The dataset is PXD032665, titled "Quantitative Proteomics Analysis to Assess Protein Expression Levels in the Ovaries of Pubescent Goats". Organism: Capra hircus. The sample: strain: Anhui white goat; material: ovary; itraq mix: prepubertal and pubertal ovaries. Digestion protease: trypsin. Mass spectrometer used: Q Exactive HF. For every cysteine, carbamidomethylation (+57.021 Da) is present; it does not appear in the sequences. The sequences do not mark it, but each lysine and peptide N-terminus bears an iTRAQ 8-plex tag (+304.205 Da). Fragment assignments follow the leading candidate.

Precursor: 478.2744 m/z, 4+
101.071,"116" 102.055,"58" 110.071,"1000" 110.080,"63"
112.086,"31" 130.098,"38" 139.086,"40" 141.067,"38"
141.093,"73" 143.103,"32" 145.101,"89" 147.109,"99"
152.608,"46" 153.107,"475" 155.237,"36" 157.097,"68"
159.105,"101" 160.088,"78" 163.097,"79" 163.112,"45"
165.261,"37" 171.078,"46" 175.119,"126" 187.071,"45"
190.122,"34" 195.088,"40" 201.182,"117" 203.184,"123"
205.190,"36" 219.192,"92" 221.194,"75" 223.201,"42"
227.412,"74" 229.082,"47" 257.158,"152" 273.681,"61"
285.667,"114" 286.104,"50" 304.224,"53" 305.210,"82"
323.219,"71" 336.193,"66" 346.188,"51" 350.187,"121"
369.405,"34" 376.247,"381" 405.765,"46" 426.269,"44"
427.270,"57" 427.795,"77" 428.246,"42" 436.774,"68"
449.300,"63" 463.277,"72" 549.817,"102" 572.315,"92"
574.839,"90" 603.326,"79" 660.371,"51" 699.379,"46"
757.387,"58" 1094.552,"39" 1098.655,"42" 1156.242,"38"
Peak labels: y1 +R 175.119 | y4^2 +QHK 436.774 | y6^2 +PE 549.817 | b1 +A 376.247 | b2^2 +H 257.158 | b3^2 +G 285.667 | b4 +E 699.379 | b4^2 350.187 | Imm-Q 101.071 | Imm-E 102.055 | Imm-H 110.071 | Imm-R-NH3 112.086 | tag ion 305.210
Leading candidate: AHGELPEQHKR
Confidence in the match: 98%
Mods: only the fixed ones | Chemical formula: C69[13C]14H136N26[15N]2O23 | Theoretical neutral mass: 1909.0744 Da | Mass error: -3.1 ppm | Explained intensity: 41% | Bond coverage: 7 of 10 | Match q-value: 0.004 | Precursor neutral mass: 1909.068 Da | Order not fixed by the main ion series: P6-E7, Q8-K10